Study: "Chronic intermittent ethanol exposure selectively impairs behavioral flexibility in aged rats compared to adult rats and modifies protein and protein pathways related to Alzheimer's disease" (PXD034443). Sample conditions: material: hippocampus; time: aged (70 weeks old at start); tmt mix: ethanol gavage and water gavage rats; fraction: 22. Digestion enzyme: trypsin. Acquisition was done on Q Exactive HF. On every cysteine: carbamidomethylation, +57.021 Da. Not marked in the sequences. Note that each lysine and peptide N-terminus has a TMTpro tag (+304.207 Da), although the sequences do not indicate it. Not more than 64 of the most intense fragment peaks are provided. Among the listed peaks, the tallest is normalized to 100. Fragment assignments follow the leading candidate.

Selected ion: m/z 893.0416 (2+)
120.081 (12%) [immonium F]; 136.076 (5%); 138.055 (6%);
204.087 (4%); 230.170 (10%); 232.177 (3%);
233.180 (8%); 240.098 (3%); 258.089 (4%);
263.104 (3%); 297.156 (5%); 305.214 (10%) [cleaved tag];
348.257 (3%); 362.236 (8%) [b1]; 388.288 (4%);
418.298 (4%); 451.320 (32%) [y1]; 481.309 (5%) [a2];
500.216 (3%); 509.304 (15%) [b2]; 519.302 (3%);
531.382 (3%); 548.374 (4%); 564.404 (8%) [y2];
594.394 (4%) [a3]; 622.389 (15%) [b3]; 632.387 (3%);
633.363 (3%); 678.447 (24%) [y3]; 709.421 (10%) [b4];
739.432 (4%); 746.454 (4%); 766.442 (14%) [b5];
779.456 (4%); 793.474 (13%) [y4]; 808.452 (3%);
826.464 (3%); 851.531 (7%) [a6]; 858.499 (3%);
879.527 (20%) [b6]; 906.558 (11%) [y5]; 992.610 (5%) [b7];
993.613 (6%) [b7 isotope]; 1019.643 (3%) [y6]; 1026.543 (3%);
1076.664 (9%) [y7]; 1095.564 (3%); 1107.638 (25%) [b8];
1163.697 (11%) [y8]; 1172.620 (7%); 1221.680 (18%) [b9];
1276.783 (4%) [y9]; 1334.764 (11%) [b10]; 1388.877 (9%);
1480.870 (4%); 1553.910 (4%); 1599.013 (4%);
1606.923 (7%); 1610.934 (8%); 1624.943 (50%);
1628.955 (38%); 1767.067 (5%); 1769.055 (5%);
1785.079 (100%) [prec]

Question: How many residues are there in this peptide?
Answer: The peptide has 11 residues.

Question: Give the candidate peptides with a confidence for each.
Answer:
1) GFLSGLLDNIK 99%